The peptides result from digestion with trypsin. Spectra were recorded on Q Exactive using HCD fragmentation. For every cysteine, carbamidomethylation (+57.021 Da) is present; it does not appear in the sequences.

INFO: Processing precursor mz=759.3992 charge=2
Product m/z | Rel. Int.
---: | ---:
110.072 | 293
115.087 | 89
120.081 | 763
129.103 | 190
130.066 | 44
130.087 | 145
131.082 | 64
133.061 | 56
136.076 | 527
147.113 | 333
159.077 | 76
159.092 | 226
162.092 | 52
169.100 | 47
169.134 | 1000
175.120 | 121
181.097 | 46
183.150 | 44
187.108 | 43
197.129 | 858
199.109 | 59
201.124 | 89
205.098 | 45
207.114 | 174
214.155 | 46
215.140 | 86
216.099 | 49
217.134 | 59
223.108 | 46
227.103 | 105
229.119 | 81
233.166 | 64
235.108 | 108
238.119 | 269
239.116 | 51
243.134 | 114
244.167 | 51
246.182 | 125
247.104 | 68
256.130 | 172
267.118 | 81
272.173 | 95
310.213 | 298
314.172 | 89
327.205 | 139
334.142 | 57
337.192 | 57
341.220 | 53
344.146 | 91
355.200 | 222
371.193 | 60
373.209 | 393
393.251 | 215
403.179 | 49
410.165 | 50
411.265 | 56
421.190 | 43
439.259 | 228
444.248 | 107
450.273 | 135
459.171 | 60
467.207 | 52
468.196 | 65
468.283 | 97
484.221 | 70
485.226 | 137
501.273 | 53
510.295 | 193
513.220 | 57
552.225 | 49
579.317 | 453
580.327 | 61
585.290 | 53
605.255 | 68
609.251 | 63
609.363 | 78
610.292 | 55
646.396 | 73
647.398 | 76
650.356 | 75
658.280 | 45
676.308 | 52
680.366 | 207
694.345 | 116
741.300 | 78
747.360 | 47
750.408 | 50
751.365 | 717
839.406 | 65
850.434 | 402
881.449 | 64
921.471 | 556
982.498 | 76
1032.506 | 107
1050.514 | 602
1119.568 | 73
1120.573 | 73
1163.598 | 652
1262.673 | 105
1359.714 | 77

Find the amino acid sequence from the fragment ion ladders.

The precursor, m/z 759.3992 with charge state 2+, has neutral mass 1516.784 Da.

y ladder (C-terminus first), start = water + proton (19.018):
y1 147.113: +128.095 = K
y2 246.182: +99.069 = V
y3 393.251: +147.069 = F
y ion 579.317: +186.066 = a mass that would fit W, or A + D, or E + G
y ion 694.345: +115.028 = D
y ion 751.365: +57.020 = G
y ion 850.434: +99.069 = V
y ion 921.471: +71.037 = A
y ion 1050.514: +129.043 = E
y ion 1163.598: +113.084 = L/I
y ion 1262.673: +99.075 = V
y ion 1359.714: +97.041 = P
From: last y ion; to: whole peptide (MH+); difference: 158.08 = a mass that would fit A + S, or G + T

The b-ion series, read from the N-terminus, with a start of 1.007 (one proton):
b2 159.077: +158.070 = a mass that would fit A + S, or G + T
b3 256.130: +97.053 = P
b4 355.200: +99.070 = V
b5 468.283: +113.083 = L/I

Result: [gap 158.070]PVLEAVGD[gap 186.066]FVK, incomplete where a mass is shown. I and L are not distinguished.

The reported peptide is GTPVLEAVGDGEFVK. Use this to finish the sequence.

158.070 = GT (calculated 158.069)
186.066 = GE (calculated 186.064)
The peptide's calculated mass is 1516.777 Da.

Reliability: 0.99
What each peak is: 120.081 [F immonium], 129.103 [y1-H2O+], 130.087 [y1-NH3+], 131.082 [a2+], 147.113 [y1+], 159.077 [b2+], 169.134 [int(PV-CO)], 181.097 [int(TP-H2O)], 197.129 [int(PV)], 199.109 [int(TP)], 215.140 [int(LE-CO)], 238.119 [b3-H2O+], 243.134 [int(LE)], 246.182 [y2+], 256.130 [b3+], 310.213 [int(PVL)], 314.172 [int(LEA)], 327.205 [a4+], 334.142 [int(GEF)], 337.192 [b4-H2O+], 355.200 [b4+], 393.251 [y3+], 411.265 [int(TPVL)], 439.259 [int(PVLE)], 450.273 [b5-H2O+], 468.283 [b5+], 510.295 [int(PVLEA)], 579.317 [y5+], 609.363 [int(PVLEAV)], 650.356 [b7-H2O+], 680.366 [y13++], 694.345 [y6+], 751.365 [y7+], 850.434 [y8+], 921.471 [y9+], 1032.506 [y10-H2O+], 1050.514 [y10+], 1163.598 [y11+], 1262.673 [y12+], 1359.714 [y13+]